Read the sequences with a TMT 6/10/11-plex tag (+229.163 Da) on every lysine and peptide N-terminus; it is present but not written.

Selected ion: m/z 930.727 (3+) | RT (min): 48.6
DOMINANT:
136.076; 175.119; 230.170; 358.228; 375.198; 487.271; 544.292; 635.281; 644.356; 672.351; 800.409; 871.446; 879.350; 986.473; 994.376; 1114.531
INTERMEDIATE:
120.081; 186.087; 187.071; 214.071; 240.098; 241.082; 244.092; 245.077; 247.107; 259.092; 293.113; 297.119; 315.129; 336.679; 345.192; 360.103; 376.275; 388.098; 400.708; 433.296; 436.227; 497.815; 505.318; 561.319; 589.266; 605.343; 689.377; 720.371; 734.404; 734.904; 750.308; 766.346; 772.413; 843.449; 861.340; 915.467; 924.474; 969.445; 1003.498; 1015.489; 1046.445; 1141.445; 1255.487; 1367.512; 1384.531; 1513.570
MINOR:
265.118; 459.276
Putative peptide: QEGQQADQYEENFDEDMEAER
ID confidence: almost certain
Runners-up: nothing close
Mods: only the fixed ones; Elemental formula: C111[13C]4H169N30[15N]O48S; Cleavages seen: 18 of 20; Taxon: Drosophila melanogaster; Measured neutral mass: 2789.159 Da; Order taken from the database: M17-E18, A19-E20
Marked peaks: imm(F) 120.081, imm(Y) 136.076, y1 175.119, GQ internal 186.087, EG internal 187.071, intact tag 230.170, EE-H2O internal 241.082, DQ internal 244.092, DE internal 245.077, EE internal 259.092, YE-CO internal 265.118, YE internal 293.113, EGQ-H2O internal 297.119, EGQ internal 315.129, b1 358.228, DED internal 360.103, y3 375.198, a2 459.276, b2 487.271, b3 544.292, y5 635.281, a4 644.356, b4 672.351, y6 750.308, a5 772.413, b5 800.409, a6 843.449, y7-H2O 861.340, b6 871.446, y7 879.350, b7-NH3 969.445, b7 986.473, y8 994.376, b8 1114.531, y9 1141.445, y10 1255.487, y11-NH3 1367.512, y11 1384.531, y12 1513.570

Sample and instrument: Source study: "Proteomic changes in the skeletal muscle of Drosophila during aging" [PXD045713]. The analysed material came from Drosophila melanogaster. Sample details: run type: fraction series; strain: w1118; material: thorax (skeletal muscle), male; mixed conditions: age 1 week and 8 weeks; fraction: 8. Digestion protease: trypsin. The spectra come from Orbitrap Fusion, and fragmentation was by HCD.